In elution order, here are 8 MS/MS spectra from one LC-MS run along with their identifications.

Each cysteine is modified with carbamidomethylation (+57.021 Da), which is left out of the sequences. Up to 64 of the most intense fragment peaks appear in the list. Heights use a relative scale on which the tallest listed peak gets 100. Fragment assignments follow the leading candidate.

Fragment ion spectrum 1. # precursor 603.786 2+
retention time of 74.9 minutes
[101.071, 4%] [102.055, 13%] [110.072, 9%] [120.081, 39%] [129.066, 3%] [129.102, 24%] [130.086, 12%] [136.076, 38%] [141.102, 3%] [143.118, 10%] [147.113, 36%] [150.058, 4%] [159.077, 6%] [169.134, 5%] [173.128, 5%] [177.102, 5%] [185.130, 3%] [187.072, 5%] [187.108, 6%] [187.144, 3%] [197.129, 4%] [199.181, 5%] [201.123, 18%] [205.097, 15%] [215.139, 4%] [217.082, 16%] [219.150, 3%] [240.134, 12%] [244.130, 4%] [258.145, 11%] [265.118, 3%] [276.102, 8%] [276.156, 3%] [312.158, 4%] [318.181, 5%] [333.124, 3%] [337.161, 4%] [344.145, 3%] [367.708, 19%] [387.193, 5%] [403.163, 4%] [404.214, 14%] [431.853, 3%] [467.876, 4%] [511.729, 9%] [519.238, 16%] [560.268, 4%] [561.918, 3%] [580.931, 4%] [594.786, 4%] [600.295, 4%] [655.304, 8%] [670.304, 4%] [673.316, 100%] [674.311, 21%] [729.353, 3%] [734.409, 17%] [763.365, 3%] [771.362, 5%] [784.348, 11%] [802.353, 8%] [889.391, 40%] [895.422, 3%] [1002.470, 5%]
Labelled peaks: immonium Q (101.07), immonium E (102.06), immonium F (120.08), y1-H2O (129.10), y1-NH3 (130.09), y1 (147.11), IS-CO internal (173.13), a2 (177.10), IS internal (201.12), b2 (205.10), SE internal (217.08), y2-H2O (258.15), y2 (276.16), b3 (318.18), y6^2 (337.16), y3-NH3 (387.19), y3 (404.21), y4 (519.24), parent-H2O^2 (594.79), y6-H2O (655.30), y6 (673.32), y7-H2O (784.35), y7 (802.35), y8 (889.39), y9 (1002.47)
Interpretation: FGISEPGN(deam)QEK
Confidence in the match: 95%
Other candidates: -
Modifications: deamidation on N8; Theoretical neutral mass: 1205.5564 Da

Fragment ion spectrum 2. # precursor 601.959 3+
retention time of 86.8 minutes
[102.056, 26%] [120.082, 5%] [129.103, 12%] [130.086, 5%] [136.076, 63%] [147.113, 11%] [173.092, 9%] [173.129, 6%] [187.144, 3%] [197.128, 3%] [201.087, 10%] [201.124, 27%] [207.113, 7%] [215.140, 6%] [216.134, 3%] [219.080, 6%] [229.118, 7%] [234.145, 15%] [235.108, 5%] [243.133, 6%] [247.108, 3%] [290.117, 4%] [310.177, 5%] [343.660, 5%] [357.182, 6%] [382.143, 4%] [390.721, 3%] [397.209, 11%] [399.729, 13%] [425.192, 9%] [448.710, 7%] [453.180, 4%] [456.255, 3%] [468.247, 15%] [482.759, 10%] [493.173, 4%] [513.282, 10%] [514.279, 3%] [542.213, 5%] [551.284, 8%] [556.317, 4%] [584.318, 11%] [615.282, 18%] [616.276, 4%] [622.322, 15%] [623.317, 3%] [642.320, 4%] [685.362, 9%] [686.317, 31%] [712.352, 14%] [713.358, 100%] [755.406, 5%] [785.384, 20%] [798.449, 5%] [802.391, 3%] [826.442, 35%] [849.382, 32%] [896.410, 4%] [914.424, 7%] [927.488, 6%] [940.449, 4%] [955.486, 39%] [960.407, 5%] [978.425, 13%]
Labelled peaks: immonium E (102.06), y1-H2O (129.10), y1-NH3 (130.09), immonium Y (136.08), y1 (147.11), a2 (173.09), b2 (201.09), EV-CO internal (201.12), YA-CO internal (207.11), EI-CO internal (215.14), y2-H2O (216.13), AM(ox) internal (219.08), EV internal (229.12), y2 (234.15), YA internal (235.11), EI internal (243.13), AM(ox)A internal (290.12), y6^2 (343.66), b7^2 (357.18), YAM(ox) internal (382.14), y3 (397.21), y7^2 (425.19), YAM(ox)A internal (453.18), b4 (456.26), y4 (468.25), b5 (513.28), y5-CH4SO (551.28), a6 (556.32), b6 (584.32), y5 (615.28), y6-CH4SO (622.32), a7 (685.36), y6 (686.32), b7 (713.36), y7-CH4SO (785.38), a8 (798.45), y14^2 (802.39), b8 (826.44), y7 (849.38), y8-CH4SO (914.42), a9 (927.49), b9 (955.49), y8-H2O (960.41), y8 (978.43)
Interpretation: AEVRGAEIEYAM(ox)AYSK
Confidence in the match: 99%
Other candidates: -
Modifications: oxidation on M12; Theoretical neutral mass: 1802.8509 Da; Protein: Myeloid-derived growth factor (MYDGF, Q969H8)

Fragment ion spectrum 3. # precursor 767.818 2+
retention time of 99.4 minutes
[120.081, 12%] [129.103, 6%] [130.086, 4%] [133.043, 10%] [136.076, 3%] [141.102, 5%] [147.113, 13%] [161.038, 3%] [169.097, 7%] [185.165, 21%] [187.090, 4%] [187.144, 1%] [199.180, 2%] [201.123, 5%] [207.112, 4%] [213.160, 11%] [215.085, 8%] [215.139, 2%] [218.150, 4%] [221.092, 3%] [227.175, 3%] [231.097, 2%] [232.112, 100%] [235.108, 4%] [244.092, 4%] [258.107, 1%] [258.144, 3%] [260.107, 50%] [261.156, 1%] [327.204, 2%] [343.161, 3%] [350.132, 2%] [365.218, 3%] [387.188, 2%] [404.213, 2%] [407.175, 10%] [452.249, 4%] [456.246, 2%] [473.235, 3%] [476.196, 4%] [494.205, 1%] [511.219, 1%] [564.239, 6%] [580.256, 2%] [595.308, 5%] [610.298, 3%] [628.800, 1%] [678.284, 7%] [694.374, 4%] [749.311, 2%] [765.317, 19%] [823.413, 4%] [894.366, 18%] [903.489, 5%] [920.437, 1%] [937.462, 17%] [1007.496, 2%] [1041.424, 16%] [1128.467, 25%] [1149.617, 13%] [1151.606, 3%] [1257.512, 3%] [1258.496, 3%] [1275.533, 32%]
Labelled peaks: immonium F (120.08), y1-H2O (129.10), y1-NH3 (130.09), a1 (133.04), y1 (147.11), FS-CO internal (207.11), a2 (232.11), FS internal (235.11), QE internal (258.11), y2-H2O (258.14), b2 (260.11), y3-NH3 (387.19), y3 (404.21), b3 (407.18), b4-H2O (476.20), b4 (494.21), FSFE internal (511.22), y4 (564.24), y5 (678.28), y6 (765.32), y7 (894.37), y8 (1041.42), y9 (1128.47), y10-H2O (1257.51), y10-NH3 (1258.50), y10 (1275.53)
Interpretation: CVFSFESNCQEK
Confidence in the match: 99%
Other candidates: -
Modifications: only the fixed ones; Theoretical neutral mass: 1533.6228 Da; Protein: Cytochrome P450 4F11 (CYP4F11, Q9HBI6)

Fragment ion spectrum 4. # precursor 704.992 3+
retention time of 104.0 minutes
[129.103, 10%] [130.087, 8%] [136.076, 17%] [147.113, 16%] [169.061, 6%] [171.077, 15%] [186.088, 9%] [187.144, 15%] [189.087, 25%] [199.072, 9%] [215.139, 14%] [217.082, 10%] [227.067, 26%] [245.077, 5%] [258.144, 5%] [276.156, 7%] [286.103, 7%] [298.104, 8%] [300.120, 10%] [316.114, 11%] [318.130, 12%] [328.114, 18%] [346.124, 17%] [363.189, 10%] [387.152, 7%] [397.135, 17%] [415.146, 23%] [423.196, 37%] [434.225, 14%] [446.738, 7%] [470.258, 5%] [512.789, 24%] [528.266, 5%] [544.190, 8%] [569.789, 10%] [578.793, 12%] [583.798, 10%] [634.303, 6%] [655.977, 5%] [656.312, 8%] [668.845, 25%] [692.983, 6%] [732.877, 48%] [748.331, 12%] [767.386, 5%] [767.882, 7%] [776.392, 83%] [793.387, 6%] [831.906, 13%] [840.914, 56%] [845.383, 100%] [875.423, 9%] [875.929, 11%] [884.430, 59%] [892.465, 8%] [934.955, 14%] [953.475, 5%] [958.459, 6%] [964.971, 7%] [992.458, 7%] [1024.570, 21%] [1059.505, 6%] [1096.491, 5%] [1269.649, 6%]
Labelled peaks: y1-H2O (129.10), y1-NH3 (130.09), y1 (147.11), TS-H2O internal (171.08), GAG internal (186.09), LT-CO internal (187.14), TS internal (189.09), LT internal (215.14), a2 (217.08), b2-H2O (227.07), b2 (245.08), y2-H2O (258.14), y2 (276.16), a3 (318.13), b3-H2O (328.11), b3 (346.12), y3 (363.19), b4-H2O (415.15), y4 (434.23), b5-H2O (544.19), y10^2 (583.80), y6 (634.30), y12^2 (668.85), y14^2 (732.88), y15-H2O^2 (767.39), y15-NH3^2 (767.88), y15^2 (776.39), y16-H2O^2 (831.91), y16^2 (840.91), y17-H2O^2 (875.42), y17-H2O^2 iso1 (875.93), y17^2 (884.43), y18^2 (934.96), y19^2 (992.46)
Interpretation: (ac)-SDTSESGAGLTRFQAEASEK
Confidence in the match: 90%
Other candidates: -
Modifications: acetylation on the N-terminus; Theoretical neutral mass: 2111.9607 Da; Protein: Melanoma-associated antigen D2 (MAGED2, Q9UNF1)

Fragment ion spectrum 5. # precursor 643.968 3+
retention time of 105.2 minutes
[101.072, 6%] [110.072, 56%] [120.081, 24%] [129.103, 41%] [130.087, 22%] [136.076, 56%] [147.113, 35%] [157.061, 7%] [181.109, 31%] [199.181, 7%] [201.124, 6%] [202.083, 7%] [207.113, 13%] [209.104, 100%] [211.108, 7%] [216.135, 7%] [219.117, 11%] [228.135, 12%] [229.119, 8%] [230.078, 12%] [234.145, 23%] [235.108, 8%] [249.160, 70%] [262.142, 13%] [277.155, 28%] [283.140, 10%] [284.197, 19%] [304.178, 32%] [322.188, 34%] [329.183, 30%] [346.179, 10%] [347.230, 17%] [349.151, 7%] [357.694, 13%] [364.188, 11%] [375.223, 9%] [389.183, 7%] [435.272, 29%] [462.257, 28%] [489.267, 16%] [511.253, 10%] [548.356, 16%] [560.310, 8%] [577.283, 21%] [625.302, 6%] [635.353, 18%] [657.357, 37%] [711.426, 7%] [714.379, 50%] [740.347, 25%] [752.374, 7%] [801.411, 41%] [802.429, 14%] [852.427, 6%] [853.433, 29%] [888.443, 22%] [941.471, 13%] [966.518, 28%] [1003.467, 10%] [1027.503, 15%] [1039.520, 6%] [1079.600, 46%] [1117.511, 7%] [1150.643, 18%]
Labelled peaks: immonium F (120.08), y1-H2O (129.10), y1-NH3 (130.09), immonium Y (136.08), y1 (147.11), a2 (249.16), y2 (262.14), b2 (277.16), PAN internal (283.14), y6^2 (329.18), b3-H2O (346.18), SFN internal (349.15), y7^2 (357.69), b3 (364.19), y3 (375.22), y4 (489.27), b4 (511.25), y5 (560.31), b5 (625.30), y6 (657.36), y7 (714.38), y8 (801.41), y9 (888.44), y10 (1003.47), y11 (1117.51)
Interpretation: IYSFNSTNDSSGPANLDK
Confidence in the match: 99%
Other candidates: -
Modifications: none; Theoretical neutral mass: 1928.8752 Da; Protein: ATP-dependent RNA helicase DHX29 (DHX29, Q7Z478)

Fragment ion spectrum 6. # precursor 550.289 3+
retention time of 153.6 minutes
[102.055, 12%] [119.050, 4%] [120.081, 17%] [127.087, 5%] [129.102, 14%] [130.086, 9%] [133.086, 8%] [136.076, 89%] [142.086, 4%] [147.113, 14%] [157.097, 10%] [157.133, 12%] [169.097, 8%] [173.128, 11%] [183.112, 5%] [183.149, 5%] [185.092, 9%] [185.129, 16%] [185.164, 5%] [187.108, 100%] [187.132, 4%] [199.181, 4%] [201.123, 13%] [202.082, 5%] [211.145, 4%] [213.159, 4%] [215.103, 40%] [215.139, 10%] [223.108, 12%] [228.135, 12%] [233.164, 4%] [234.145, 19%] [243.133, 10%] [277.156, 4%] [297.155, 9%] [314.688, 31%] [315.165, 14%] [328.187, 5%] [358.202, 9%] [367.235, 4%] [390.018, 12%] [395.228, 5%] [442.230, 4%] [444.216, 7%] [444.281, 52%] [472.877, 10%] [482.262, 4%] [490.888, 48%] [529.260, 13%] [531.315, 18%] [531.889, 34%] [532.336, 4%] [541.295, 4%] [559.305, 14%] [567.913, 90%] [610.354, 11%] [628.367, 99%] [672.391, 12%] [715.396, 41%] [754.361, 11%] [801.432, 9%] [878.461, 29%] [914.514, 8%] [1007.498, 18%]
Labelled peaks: immonium E (102.06), y1-H2O (129.10), y1-NH3 (130.09), immonium Y (136.08), y1 (147.11), SP-CO internal (157.10), SL-CO internal (173.13), SL-H2O internal (183.11), PI-CO internal (183.15), SP internal (185.09), VL-CO internal (185.16), a2 (187.11), SL internal (201.12), NS internal (202.08), PI internal (211.15), VL internal (213.16), b2 (215.10), LE-CO internal (215.14), LN internal (228.14), y2 (234.15), LE internal (243.13), LNS-H2O internal (297.16), y6^2 (314.69), LNS internal (315.17), b3 (328.19), y7^2 (358.20), PSPI internal (395.23), b4 (442.23), y4 (444.28), PSPIS internal (482.26), b5 (529.26), y5 (531.32), y6-H2O (610.35), y6 (628.37), y7 (715.40), b7-NH3 (754.36), y8 (878.46), y9 (1007.50)
Interpretation: DVLNSLEYSPSPISK
Confidence in the match: 99%
Other candidates: -
Modifications: none; Theoretical neutral mass: 1647.8356 Da; Protein: Resistin-like beta (RETNLB, Q9BQ08)

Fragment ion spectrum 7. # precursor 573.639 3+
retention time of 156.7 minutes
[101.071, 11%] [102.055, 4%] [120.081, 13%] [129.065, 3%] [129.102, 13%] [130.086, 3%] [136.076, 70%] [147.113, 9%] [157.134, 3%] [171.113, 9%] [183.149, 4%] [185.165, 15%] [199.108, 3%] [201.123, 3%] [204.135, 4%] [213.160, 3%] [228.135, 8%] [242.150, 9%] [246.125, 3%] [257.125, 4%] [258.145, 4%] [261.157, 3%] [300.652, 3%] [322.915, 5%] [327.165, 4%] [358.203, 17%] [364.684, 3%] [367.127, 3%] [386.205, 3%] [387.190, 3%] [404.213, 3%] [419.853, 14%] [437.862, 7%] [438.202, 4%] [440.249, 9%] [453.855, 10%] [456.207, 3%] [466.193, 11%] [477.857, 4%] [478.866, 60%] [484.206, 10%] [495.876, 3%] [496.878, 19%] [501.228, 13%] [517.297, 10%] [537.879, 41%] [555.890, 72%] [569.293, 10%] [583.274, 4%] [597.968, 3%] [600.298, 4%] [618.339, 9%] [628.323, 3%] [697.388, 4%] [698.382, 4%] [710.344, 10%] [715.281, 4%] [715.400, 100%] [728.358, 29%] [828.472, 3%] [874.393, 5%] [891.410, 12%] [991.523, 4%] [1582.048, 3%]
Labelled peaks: a1 (101.07), immonium E (102.06), y1-H2O (129.10), y1-NH3 (130.09), immonium Y (136.08), y1 (147.11), PT-CO internal (171.11), PT internal (199.11), TV internal (201.12), VQ internal (228.14), LQ internal (242.15), y2-H2O (258.15), y6^2 (358.20), y3-H2O (386.21), y3-NH3 (387.19), y3 (404.21), PTLQ internal (440.25), b5-NH3 (484.21), b5 (501.23), y4 (517.30), PTLQE internal (569.29), b6-NH3 (583.27), b6 (600.30), y5 (618.34), y6-H2O (697.39), y6-NH3 (698.38), b7-H2O (710.34), y6 (715.40), b7 (728.36), y7 (828.47), b8-NH3 (874.39), b8 (891.41)
Interpretation: QN(deam)GTVVQYLPTLQEK
Confidence in the match: 99%
Other candidates: -
Modifications: deamidation on N2; Theoretical neutral mass: 1717.8887 Da; Protein: Nuclear pore complex protein Nup214 (NUP214, P35658)

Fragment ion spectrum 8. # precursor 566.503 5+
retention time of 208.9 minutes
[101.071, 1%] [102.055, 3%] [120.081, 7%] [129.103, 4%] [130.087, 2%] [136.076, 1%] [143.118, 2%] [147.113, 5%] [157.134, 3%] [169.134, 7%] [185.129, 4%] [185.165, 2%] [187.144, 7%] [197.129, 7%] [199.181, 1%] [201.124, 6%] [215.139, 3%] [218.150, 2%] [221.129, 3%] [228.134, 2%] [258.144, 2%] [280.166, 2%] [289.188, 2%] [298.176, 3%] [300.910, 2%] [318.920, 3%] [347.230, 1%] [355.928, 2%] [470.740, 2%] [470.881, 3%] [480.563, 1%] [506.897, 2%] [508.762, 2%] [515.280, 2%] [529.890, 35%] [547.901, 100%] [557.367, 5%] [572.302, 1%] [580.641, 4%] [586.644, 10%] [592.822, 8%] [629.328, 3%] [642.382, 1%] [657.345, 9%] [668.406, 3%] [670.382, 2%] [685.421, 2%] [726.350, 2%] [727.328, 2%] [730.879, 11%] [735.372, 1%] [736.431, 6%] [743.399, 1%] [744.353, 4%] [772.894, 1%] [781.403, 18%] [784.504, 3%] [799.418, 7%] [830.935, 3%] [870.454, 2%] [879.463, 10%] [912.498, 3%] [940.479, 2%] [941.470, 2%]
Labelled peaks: immonium Q (101.07), immonium E (102.06), immonium F (120.08), y1-H2O (129.10), y1-NH3 (130.09), y1 (147.11), a2 (157.13), b2 (185.13), y2-NH3 (201.12), y2 (218.15), LGG internal (228.13), y5^2 (258.14), PVT-H2O internal (280.17), y3 (289.19), PVT internal (298.18), y5 (515.28), y6 (572.30), y17^3 (586.64), y12^2 (592.82), y7 (629.33), y13^2 (657.35), b7-NH3 (727.33), y14^2 (730.88), b7 (744.35), y15-NH3^2 (772.89), y15^2 (781.40), y16^2 (830.94), y17^2 (879.46), b9-H2O (940.48)
Interpretation: LATQSNEITIPVTFESRAQLGGPEAAK
Confidence in the match: 99%
Other candidates: -
Modifications: none; Theoretical neutral mass: 2827.4716 Da; Protein: Heat shock protein beta-1 (HSPB1, P04792)

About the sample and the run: The biological source of the sample is Homo sapiens. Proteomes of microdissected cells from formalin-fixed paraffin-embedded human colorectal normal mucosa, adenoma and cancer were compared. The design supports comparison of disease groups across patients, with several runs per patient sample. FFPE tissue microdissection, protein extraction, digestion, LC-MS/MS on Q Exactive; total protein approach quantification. The sample: material: colorectal tissue, microdissected cells (FFPE); clinical group: adenoma. Digestion was done with trypsin. The fragmentation method was HCD.